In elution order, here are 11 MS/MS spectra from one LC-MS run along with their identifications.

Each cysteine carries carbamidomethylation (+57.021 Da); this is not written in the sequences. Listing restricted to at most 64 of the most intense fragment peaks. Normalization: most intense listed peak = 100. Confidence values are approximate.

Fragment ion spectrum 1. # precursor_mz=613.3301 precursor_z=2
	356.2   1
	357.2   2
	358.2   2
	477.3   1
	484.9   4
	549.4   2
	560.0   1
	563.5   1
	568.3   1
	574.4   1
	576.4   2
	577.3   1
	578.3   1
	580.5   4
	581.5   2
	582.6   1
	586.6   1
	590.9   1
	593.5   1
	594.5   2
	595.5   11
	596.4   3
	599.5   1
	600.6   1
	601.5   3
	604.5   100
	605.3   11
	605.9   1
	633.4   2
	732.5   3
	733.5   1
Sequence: QEHVVGSLATGK (confidence 0.90)
Modifications: none | Chemical formula: C52H88N16O18 | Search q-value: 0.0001
Labelled peaks:
mz,ion
732.5,y8
484.9,y10++
604.5,parent-H2O++
733.5,y8 iso1

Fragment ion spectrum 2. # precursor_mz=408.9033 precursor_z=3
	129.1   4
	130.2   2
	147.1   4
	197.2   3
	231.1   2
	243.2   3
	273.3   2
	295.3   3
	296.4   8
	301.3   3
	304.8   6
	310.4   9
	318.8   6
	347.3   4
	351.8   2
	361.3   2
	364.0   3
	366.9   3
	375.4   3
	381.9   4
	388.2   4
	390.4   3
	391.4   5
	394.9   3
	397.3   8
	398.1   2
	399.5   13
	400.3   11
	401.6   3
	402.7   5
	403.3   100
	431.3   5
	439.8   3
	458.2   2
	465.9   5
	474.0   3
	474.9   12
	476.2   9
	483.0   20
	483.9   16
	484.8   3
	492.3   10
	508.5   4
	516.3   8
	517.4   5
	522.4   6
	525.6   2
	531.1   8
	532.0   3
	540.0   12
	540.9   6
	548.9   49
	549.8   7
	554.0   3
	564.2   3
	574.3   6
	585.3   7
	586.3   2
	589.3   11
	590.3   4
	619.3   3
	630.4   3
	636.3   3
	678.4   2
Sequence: KIQEHLESLK (confidence 0.99)
Modifications: none | Chemical formula: C54H93N15O17 | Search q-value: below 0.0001 | From protein: LRAT domain-containing protein (A0A8W8NW02) | Protein's organism: Magallana gigas
Labelled peaks:
mz,ion
147.1,y1
347.3,y3
476.2,y4
589.3,y5
492.3,y8++
548.9,y9++
636.3,b5
540.0,b9++ or y9-H2O++
403.3,parent-H2O+++
590.3,y5 iso1

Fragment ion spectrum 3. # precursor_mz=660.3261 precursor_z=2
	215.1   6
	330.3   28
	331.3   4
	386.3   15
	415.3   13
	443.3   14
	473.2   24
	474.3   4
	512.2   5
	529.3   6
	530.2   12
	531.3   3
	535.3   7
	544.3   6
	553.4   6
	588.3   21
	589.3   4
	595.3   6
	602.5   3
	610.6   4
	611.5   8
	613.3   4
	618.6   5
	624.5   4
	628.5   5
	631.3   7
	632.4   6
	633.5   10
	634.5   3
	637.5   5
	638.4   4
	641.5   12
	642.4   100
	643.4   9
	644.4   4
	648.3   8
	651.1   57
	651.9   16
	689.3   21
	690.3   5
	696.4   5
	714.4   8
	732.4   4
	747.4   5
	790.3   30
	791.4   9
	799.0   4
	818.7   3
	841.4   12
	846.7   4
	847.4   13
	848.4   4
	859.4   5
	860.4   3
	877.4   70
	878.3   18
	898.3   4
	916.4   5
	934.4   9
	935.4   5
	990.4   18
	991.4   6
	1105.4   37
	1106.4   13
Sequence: TLDISTTDSPNR (confidence 0.99)
Modifications: none | Chemical formula: C53H90N16O23 | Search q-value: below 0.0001
Labelled peaks:
mz,ion
386.3,y3
473.2,y4
588.3,y5
689.3,y6
790.3,y7
877.4,y8
990.4,y9
1105.4,y10
553.4,y10++
215.1,b2
330.3,b3
443.3,b4
530.2,b5
631.3,b6
732.4,b7
847.4,b8
934.4,b9
859.4,y8-H2O
512.2,b5-H2O
613.3,b6-H2O
714.4,b7-H2O
916.4,b9-H2O
415.3,a4
651.1,parent-H2O++
474.3,y4 iso1
531.3,b5 iso1
589.3,y5 iso1
690.3,y6 iso1
791.4,y7 iso1
848.4,b8 iso1
878.3,y8 iso1
935.4,b9 iso1
991.4,y9 iso1
1106.4,y10 iso1

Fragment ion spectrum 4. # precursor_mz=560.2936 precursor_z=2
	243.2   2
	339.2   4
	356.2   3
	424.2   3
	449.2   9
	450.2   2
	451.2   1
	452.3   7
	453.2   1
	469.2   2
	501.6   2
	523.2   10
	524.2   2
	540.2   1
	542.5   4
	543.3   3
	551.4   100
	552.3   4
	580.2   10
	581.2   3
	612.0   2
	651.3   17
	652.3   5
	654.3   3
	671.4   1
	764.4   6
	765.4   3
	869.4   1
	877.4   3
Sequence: QNLLAMSQSK (confidence 0.99)
Modifications: none | Chemical formula: C46H82N14O16S | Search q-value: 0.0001
Labelled peaks:
mz,ion
449.2,y4
580.2,y5
651.3,y6
764.4,y7
877.4,y8
356.2,b3
469.2,b4
339.2,b3-NH3
452.3,b4-NH3
523.2,b5-NH3
654.3,b6-NH3
869.4,b8-NH3
551.4,parent-H2O++
450.2,y4 iso1
453.2,b4-NH3 iso1
524.2,b5-NH3 iso1
581.2,y5 iso1
652.3,y6 iso1
765.4,y7 iso1

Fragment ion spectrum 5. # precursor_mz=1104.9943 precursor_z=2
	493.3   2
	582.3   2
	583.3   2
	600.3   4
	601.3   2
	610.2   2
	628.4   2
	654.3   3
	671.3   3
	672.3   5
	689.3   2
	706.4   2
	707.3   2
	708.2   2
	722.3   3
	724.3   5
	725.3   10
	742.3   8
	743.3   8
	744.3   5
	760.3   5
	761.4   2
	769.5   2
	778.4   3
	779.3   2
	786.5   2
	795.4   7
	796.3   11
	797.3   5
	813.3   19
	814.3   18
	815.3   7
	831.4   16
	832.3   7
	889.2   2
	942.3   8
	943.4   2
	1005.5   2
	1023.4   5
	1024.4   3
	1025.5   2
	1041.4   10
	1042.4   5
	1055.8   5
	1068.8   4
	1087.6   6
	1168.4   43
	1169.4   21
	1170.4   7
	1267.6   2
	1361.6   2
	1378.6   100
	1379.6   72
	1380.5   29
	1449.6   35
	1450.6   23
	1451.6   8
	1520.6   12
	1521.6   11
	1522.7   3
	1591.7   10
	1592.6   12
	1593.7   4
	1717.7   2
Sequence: NTESSVAAAPLPEGYNDGCTR (confidence 0.90)
Modifications: only the fixed ones | Chemical formula: C90H141N27O36S | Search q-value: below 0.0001 | From protein: Uncharacterized protein (A0A8W8M9W7) | Protein's organism: Magallana gigas
Labelled peaks:
mz,ion
493.3,y4
722.3,y6
942.3,y8
1168.4,y10
1378.6,y12
1449.6,y13
725.3,y13++
1520.6,y14
1591.7,y15
796.3,y15++
760.3,b8
831.4,b9
1041.4,b11
1267.6,b13
600.3,b6-H2O
671.3,b7-H2O
672.3,b7-NH3
742.3,b8-H2O
813.3,b9-H2O
1023.4,b11-H2O
761.4,b8 iso1
832.3,b9 iso1
943.4,y8 iso1
1042.4,b11 iso1
1169.4,y10 iso1
1379.6,y12 iso1
1450.6,y13 iso1
1521.6,y14 iso1
1592.6,y15 iso1

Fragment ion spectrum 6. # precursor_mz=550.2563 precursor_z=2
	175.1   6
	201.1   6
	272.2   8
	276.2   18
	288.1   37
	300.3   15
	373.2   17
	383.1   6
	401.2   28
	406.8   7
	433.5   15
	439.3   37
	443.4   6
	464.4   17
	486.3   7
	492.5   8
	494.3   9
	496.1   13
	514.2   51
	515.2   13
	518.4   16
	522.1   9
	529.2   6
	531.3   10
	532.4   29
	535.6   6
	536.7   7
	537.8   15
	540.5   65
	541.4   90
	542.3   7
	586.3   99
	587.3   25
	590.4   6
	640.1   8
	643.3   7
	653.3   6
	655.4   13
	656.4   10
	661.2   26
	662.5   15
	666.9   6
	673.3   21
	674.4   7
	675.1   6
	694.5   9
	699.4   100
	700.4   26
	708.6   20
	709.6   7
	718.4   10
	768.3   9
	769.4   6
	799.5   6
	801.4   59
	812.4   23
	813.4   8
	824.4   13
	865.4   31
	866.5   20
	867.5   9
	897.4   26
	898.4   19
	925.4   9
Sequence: DGDLLM(+15.99)YTR (confidence 0.99)
Modifications: oxidation on M6 | Chemical formula: C46H74N12O17S | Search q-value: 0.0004
Labelled peaks:
mz,ion
175.1,y1
276.2,y2
439.3,y3
586.3,y4
699.4,y5
812.4,y6
406.8,y6++
464.4,y7++
288.1,b3
401.2,b4
514.2,b5
661.2,b6
824.4,b7
925.4,b8
383.1,b4-H2O
643.3,b6-H2O
373.2,a4
486.3,a5
897.4,a8
541.4,parent-H2O++
515.2,b5 iso1
587.3,y4 iso1
700.4,y5 iso1
813.4,y6 iso1

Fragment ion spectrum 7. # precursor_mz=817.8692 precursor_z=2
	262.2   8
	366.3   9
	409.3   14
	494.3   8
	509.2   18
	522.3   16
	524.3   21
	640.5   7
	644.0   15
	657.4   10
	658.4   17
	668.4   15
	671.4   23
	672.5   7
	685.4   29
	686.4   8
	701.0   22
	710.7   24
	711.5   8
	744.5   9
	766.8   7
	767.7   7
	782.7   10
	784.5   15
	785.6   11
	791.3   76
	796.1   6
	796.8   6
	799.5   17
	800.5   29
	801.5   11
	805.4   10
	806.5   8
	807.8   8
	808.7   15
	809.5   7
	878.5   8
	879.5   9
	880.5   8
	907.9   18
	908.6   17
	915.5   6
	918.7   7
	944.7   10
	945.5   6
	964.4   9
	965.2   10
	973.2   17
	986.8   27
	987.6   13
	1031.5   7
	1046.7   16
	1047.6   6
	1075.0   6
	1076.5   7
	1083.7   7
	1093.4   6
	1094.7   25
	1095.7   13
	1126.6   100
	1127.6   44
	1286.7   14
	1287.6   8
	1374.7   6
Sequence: FSNCPNMLFYVDK (confidence 0.99)
Modifications: only the fixed ones | Chemical formula: C74H107N17O21S2 | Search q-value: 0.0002 | From protein: Sushi, von Willebrand factor type A, EGF and pentraxin domain-containing protein 1 (A0A8W8JQB4) | Protein's organism: Magallana gigas
Labelled peaks:
mz,ion
262.2,y2
524.3,y4
671.4,y5
784.5,y6
915.5,y7
1126.6,y9
1286.7,y10
644.0,y10++
701.0,y11++
744.5,y12++
509.2,b4
964.4,b8
808.7,parent-H2O++
672.5,y5 iso1
1127.6,y9 iso1
1287.6,y10 iso1

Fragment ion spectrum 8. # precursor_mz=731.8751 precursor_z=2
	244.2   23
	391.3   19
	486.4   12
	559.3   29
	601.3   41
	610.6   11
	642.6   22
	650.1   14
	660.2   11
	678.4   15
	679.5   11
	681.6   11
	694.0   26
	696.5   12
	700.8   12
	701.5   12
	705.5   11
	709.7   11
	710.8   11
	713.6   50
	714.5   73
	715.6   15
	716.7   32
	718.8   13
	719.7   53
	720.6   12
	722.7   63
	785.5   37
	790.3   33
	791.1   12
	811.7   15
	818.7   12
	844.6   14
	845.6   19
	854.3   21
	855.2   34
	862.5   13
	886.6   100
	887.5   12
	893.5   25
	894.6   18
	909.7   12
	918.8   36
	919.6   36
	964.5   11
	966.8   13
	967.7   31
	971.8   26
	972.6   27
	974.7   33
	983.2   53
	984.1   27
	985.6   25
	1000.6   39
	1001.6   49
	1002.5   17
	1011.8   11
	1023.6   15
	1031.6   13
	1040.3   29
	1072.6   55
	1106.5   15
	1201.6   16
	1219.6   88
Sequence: NEFSVTALDELPK (confidence 0.99)
Modifications: none | Chemical formula: C65H103N15O23 | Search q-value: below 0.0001 | From protein: Solute carrier family 35 member F6 (A0A8W8I3N9) | Protein's organism: Magallana gigas
Labelled peaks:
mz,ion
486.4,y4
601.3,y5
714.5,y6
785.5,y7
886.6,y8
985.6,y9
1072.6,y10
610.6,y11++
391.3,b3
678.4,b6
862.5,b8
1106.5,b10
559.3,b5-H2O
844.6,b8-H2O
1201.6,b11-H2O
244.2,y2 or b2
1219.6,y11 or b11
722.7,parent-H2O++
715.6,y6 iso1
887.5,y8 iso1

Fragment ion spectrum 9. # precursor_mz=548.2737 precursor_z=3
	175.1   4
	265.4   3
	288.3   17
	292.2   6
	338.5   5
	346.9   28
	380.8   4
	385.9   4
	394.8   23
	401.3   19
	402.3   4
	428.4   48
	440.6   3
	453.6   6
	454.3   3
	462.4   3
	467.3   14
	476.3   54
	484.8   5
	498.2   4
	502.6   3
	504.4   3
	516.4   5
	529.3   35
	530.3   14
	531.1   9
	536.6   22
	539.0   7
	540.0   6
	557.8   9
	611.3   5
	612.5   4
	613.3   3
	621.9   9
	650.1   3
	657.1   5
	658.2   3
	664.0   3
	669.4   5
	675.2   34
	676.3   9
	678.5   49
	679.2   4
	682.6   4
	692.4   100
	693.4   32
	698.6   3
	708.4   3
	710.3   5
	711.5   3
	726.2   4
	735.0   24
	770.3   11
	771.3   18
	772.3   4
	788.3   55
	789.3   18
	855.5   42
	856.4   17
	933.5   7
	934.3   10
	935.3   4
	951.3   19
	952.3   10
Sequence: QDTTDNLYYQLLR (confidence 0.99)
Modifications: none | Chemical formula: C72H111N19O25 | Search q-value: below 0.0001 | From protein: Glutamate receptor-interacting protein 1 (CGI_10026499, K1S0N3) | Protein's organism: Magallana gigas
Labelled peaks:
mz,ion
175.1,y1
288.3,y2
401.3,y3
529.3,y4
692.4,y5
346.9,y5++
855.5,y6
428.4,y6++
484.8,y7++
675.2,b6
788.3,b7
394.8,b7++
951.3,b8
476.3,b8++
557.8,b9++
621.9,b10++
678.5,b11++
735.0,b12++
770.3,b7-H2O
771.3,b7-NH3
934.3,b8-NH3
467.3,b8-H2O++
402.3,y3 iso1
530.3,y4 iso1
676.3,b6 iso1
693.4,y5 iso1
772.3,b7-NH3 iso1
789.3,b7 iso1
856.4,y6 iso1
935.3,b8-NH3 iso1
952.3,b8 iso1

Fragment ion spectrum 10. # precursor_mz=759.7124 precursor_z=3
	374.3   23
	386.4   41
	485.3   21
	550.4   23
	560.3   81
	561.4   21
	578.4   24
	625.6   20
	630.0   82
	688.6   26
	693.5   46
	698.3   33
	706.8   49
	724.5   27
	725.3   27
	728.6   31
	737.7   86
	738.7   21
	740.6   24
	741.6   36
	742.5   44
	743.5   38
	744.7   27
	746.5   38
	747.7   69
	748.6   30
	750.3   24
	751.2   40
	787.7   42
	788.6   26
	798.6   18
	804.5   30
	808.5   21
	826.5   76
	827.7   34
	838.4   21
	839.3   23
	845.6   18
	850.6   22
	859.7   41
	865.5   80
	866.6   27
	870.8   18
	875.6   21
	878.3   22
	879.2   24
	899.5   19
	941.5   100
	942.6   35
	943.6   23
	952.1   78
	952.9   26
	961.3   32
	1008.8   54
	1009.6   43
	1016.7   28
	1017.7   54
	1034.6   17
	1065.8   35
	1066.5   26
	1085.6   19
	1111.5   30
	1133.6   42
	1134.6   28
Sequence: SGVLYNAVLMNSYGGQTFDLK (confidence 0.90)
Modifications: none | Chemical formula: C102H157N25O32S | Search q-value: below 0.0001
Labelled peaks:
mz,ion
751.2,y6
808.5,y7
865.5,y8
737.7,y13++
961.3,y17++
1017.7,y18++
804.5,b8
625.6,b12++
706.8,b13++
878.3,b17++
952.1,b18++
899.5,b9-H2O
866.6,y8 iso1

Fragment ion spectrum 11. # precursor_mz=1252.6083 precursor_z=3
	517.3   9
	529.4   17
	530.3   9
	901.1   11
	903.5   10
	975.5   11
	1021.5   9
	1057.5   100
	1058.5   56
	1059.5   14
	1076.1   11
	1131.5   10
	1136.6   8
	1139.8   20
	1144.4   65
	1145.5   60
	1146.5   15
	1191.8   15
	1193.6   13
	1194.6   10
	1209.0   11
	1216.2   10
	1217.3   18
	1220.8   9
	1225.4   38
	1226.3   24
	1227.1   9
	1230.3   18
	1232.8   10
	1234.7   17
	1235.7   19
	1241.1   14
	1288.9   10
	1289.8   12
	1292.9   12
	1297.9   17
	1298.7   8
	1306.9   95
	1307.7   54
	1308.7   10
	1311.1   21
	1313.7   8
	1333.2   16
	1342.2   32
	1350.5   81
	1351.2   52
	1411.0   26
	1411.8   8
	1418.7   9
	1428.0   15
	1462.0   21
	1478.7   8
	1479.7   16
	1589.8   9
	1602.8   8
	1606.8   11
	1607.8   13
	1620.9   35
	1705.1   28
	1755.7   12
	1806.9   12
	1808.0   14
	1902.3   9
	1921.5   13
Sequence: VIDSFDGTTSLNEVQSILSSQNLYSPGPCEPATTK (confidence 0.90)
Modifications: only the fixed ones | Chemical formula: C161H255N41O60S | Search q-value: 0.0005
Labelled peaks:
mz,ion
517.3,y5
903.5,y8
1057.5,y10
529.4,y10++
1144.4,y11
975.5,y18++
1139.8,y21++
1311.1,y24++
1411.0,y26++
1136.6,b11
1478.7,b14
1606.8,b15
1806.9,b17
1225.4,b23++
1306.9,b24++
1350.5,b25++
1216.2,b23-H2O++
1297.9,b24-H2O++
1058.5,y10 iso1
1607.8,b15 iso1
1808.0,b17 iso1

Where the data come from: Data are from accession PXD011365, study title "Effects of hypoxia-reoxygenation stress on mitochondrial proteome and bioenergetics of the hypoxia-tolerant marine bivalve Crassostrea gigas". The sample under study is from Magallana gigas. The study asks how hypoxia-reoxygenation stress changes mitochondrial function and the mitochondrial proteome and phosphoproteome of the hypoxia-tolerant Pacific oyster. Gill mitochondria from oysters exposed to normoxia (control), 24 h hypoxia, or hypoxia followed by 1 h reoxygenation were analysed. Total mitochondrial proteome (n=3 per condition) and phosphoprotein-enriched fractions (n=5 per condition) were measured. Recorded for this sample: material: gill mitochondria; extract: phosphoprotein-enriched mitochondrial proteins. Proteins were subjected to digestion with trypsin. Fragmentation by CID. The fragment scans are low resolution (about ±0.5 m/z).